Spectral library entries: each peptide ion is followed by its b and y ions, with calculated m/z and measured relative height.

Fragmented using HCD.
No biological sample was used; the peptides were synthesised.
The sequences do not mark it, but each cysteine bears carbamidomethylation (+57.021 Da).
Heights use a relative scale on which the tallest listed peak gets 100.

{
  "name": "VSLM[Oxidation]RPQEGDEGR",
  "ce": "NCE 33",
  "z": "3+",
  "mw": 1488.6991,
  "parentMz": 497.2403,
  "peaks": [[175.119, 9, "y1"], [187.108, 15, "b2"], [232.140, 15, "y2"], [361.183, 33, "y3"], [444.196, 3, "y8 2+"], [476.210, 3, "y4"], [522.247, 15, "y9 2+"], [533.231, 11, "y5"], [595.765, 46, "y10 2+"], [652.307, 49, "y11 2+"], [658.301, 3, "b12 2+"], [662.274, 4, "y6"], [695.823, 100, "y12 2+"], [887.385, 9, "y8"]]
}

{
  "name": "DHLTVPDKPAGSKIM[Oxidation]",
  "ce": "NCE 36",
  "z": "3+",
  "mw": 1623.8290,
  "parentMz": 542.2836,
  "peaks": [[166.053, 16, "y1"], [253.093, 100, "b2"], [279.137, 9, "y2"], [360.191, 58, "y7 2+"], [366.177, 39, "b3"], [407.232, 6, "y3"], [424.239, 8, "y8 2+"], [467.225, 22, "b4"], [481.752, 1, "y9 2+"], [494.264, 5, "y4"], [530.279, 29, "y10 2+"], [551.286, 23, "y5"], [566.293, 11, "b5"], [579.813, 4, "y11 2+"], [622.323, 26, "y6"], [630.337, 3, "y12 2+"], [686.879, 4, "y13 2+"], [719.376, 42, "y7"], [778.373, 2, "b7"], [847.471, 2, "y8"], [962.498, 1, "y9"], [1059.550, 5, "y10"]]
}

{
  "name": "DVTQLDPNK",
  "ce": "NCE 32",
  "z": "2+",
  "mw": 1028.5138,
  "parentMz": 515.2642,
  "peaks": [[147.113, 12, "y1"], [215.103, 35, "b2"], [261.156, 8, "y2"], [316.150, 7, "b3"], [357.693, 2, "y6 2+"], [358.208, 100, "y3"], [408.217, 7, "y7 2+"], [444.209, 2, "b4"], [473.235, 20, "y4"], [557.293, 2, "b5"], [586.320, 40, "y5"], [714.378, 17, "y6"], [769.373, 13, "b7"], [815.426, 60, "y7"]]
}

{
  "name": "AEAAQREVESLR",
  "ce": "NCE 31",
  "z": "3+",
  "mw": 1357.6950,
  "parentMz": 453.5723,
  "peaks": [[175.119, 4, "y1"], [201.087, 15, "b2"], [272.124, 2, "b3"], [375.235, 5, "y3"], [444.749, 3, "y7 2+"], [504.278, 5, "y4"], [508.778, 6, "y8 2+"], [544.296, 21, "y9 2+"], [579.815, 100, "y10 2+"], [603.346, 2, "y5"], [644.336, 18, "y11 2+"], [732.389, 2, "y6"]]
}

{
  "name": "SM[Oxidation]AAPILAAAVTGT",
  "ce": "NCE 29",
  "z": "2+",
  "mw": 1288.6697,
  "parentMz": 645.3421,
  "peaks": [[120.066, 10, "y1"], [177.087, 11, "y2"], [235.075, 49, "b2"], [278.135, 26, "y3"], [306.112, 100, "b3"], [377.149, 68, "b4"], [377.203, 6, "y4"], [448.240, 5, "y5"], [474.202, 4, "b5"], [519.277, 4, "y6"], [587.286, 12, "b6"], [590.314, 1, "y7"], [700.370, 17, "b7"], [771.407, 18, "b8"], [842.444, 17, "b9"], [913.481, 31, "b10"], [1012.550, 8, "b11"]]
}

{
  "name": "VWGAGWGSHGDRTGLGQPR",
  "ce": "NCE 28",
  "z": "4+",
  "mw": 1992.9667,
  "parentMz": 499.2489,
  "peaks": [[286.155, 12, "b2"], [343.176, 1, "b3"], [398.543, 3, "y11 3+"], [427.553, 2, "y12 3+"], [442.757, 4, "y8 2+"], [446.560, 6, "y13 3+"], [457.252, 2, "y4"], [508.587, 10, "y14 3+"], [527.594, 33, "y15 3+"], [528.781, 10, "y10 2+"], [551.273, 16, "y16 3+"], [570.280, 100, "y17 3+"], [597.310, 10, "y11 2+"], [632.307, 20, "y18 3+"], [640.826, 8, "y12 2+"], [669.337, 62, "y13 2+"], [728.405, 1, "y7"], [762.377, 9, "y14 2+"], [790.887, 23, "y15 2+"], [826.406, 3, "y16 2+"], [854.917, 9, "y17 2+"]]
}

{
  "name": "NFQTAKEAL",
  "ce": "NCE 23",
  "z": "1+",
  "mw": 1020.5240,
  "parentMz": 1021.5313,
  "peaks": [[390.177, 11, "b3"], [460.277, 17, "y4"], [491.225, 13, "b4"], [531.314, 9, "y5"], [562.262, 20, "b5"], [632.361, 14, "y6"], [690.357, 14, "b6"], [760.420, 7, "y7"], [819.400, 72, "b7"], [890.437, 100, "b8"], [907.488, 9, "y8"]]
}

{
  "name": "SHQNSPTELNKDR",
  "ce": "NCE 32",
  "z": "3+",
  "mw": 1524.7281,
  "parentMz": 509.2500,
  "peaks": [[175.119, 32, "y1"], [225.098, 100, "b2"], [266.646, 7, "y4 2+"], [277.620, 7, "b5 2+"], [290.146, 10, "y2"], [323.188, 13, "y5 2+"], [326.146, 1, "b6 2+"], [353.157, 19, "b3"], [376.670, 2, "b7 2+"], [387.709, 5, "y6 2+"], [418.241, 20, "y3"], [438.233, 1, "y7 2+"], [467.200, 13, "b4"], [486.759, 35, "y8 2+"], [530.275, 16, "y9 2+"], [532.284, 68, "y4"], [554.232, 40, "b5"], [587.297, 16, "y10 2+"], [645.368, 49, "y5"], [651.326, 24, "y11 2+"], [676.315, 2, "b12 2+"], [752.332, 9, "b7"], [774.410, 38, "y6"], [875.458, 26, "y7"], [881.375, 18, "b8"], [972.511, 28, "y8"], [1059.543, 10, "y9"]]
}

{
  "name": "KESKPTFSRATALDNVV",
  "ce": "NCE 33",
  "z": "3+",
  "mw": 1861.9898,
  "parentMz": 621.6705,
  "peaks": [[118.086, 20, "y1"], [217.155, 7, "y2"], [258.145, 4, "b2"], [345.177, 6, "b3"], [473.272, 20, "b4"], [531.291, 1, "b9 2+"], [617.333, 4, "b11 2+"], [652.852, 17, "b12 2+"], [709.394, 14, "b13 2+"], [766.907, 53, "b14 2+"], [802.430, 2, "y8"], [818.441, 1, "b7"], [823.928, 100, "b15 2+"], [873.463, 8, "b16 2+"]]
}

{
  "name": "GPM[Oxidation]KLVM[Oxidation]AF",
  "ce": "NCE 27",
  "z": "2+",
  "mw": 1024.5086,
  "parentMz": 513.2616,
  "peaks": [[155.081, 13, "b2"], [166.086, 100, "y1"], [237.123, 90, "y2"], [302.117, 5, "b3"], [321.686, 4, "b6 2+"], [384.159, 38, "y3"], [395.204, 54, "b7 2+"], [430.212, 19, "b4"], [430.722, 58, "b8 2+"], [483.227, 7, "y4"], [484.751, 25, "y8 2+"], [543.296, 22, "b5"], [596.311, 4, "y5"], [642.364, 52, "b6"], [724.406, 17, "y6"], [789.400, 59, "b7"], [860.437, 39, "b8"], [871.442, 22, "y7"]]
}

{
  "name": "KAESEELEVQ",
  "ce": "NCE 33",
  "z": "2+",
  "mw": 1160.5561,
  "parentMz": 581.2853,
  "peaks": [[147.076, 100, "y1"], [200.139, 1, "b2"], [246.145, 33, "y2"], [329.182, 4, "b3"], [416.214, 2, "b4"], [458.717, 2, "b8 2+"], [545.257, 4, "b5"], [674.299, 14, "b6"], [787.383, 15, "b7"], [916.426, 33, "b8"], [1015.494, 13, "b9"]]
}

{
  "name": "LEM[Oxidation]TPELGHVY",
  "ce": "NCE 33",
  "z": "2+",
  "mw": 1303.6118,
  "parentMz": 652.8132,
  "peaks": [[182.081, 12, "y1"], [243.134, 49, "b2"], [281.150, 10, "y2"], [390.169, 28, "b3"], [407.708, 18, "y7 2+"], [418.208, 21, "y3"], [458.232, 4, "y8 2+"], [475.230, 26, "y4"], [491.217, 6, "b4"], [512.742, 4, "b9 2+"], [562.276, 2, "b10 2+"], [588.314, 22, "y5"], [717.357, 10, "y6"], [814.409, 100, "y7"], [887.418, 2, "b8"], [915.457, 25, "y8"], [1062.492, 13, "y9"], [1191.535, 3, "y10"]]
}

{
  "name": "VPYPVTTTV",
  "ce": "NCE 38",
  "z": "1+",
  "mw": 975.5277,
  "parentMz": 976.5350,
  "peaks": [[197.128, 100, "b2"], [219.134, 23, "y2"], [320.182, 2, "y3"], [360.192, 21, "b3"], [421.229, 4, "y4"], [457.245, 28, "b4"], [556.313, 4, "b5"], [617.350, 10, "y6"], [780.414, 1, "y7"]]
}